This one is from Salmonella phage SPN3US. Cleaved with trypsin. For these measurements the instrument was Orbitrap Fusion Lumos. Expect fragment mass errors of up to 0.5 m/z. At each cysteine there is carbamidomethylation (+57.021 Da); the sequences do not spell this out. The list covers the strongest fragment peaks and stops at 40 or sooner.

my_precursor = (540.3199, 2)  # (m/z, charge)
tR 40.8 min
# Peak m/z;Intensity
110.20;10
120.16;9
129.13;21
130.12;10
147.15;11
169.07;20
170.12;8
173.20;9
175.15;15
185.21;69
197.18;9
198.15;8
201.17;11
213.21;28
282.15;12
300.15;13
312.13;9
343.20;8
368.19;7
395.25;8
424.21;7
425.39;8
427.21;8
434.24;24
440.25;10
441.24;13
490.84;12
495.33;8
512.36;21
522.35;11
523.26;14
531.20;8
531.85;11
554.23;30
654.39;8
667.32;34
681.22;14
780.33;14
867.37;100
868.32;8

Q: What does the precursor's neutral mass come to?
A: That works out to 1078.625 Da: (m/z − 1.00728) × 2.

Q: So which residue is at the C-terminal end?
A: That is arginine (R).

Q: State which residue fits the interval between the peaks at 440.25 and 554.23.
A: A difference of 113.98 is observed; it matches asparagine (N), residue mass 114.04.

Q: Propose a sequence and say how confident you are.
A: VISLINQHR
Match confidence: confident
Competing matches: none found

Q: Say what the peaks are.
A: 867.37 y7, 185.21 a2, 667.32 y5, 554.23 y4, 213.21 b2, 434.24 y7^2+, 175.15 y1, 780.33 y6, 300.15 b3, 282.15 b3-H2O, 490.84 y8^2+, 110.20 imm. H, 440.25 y3, 312.13 y2, 531.20 precursor-H2O^2+, 395.25 b4-H2O, 425.39 y7-H2O^2+, 868.32 y7 isotope

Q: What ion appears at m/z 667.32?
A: m/z 667.32 corresponds to y5, i.e. the last 5 residues (INQHR), charge 1+.

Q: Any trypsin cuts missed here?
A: It has none.